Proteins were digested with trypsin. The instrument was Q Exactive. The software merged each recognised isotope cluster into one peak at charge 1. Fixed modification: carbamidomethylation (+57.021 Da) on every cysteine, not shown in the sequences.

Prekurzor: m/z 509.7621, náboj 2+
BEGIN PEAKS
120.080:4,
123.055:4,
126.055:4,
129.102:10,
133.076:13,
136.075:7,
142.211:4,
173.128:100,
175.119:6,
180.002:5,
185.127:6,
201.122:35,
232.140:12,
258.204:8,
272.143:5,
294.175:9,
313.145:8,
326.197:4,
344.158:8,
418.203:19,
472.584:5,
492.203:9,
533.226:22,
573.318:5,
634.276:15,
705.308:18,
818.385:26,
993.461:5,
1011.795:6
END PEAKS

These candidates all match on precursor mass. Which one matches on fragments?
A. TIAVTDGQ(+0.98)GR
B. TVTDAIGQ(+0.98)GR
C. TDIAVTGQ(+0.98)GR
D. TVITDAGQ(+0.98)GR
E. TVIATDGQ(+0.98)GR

TVIATDGQ(+0.98)GR (E).

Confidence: 98%
Interpreted peaks: 173.13 a2, 175.12 y1, 185.13 internal IA, 201.12 b2, 232.14 y2, 344.16 y3-NH3, 418.20 y4, 533.23 y5, 634.28 y6, 705.31 y7, 818.39 y8